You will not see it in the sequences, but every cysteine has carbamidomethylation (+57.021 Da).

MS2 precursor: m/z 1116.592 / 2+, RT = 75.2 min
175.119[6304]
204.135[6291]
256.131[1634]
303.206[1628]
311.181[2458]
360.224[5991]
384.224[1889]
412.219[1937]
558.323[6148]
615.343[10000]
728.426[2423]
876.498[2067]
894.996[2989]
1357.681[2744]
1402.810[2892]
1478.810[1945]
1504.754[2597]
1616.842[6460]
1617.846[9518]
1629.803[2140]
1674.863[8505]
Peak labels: no assignments
Peptide: no peptide assigned
Observed mass: 2231.169 Da

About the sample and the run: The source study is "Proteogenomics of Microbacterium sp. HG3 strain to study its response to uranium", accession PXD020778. This sample is of Microbacterium sp. origin. Recorded for this sample: strain: HG3. Proteins were proteolysed with trypsin. Measured on Q Exactive HF.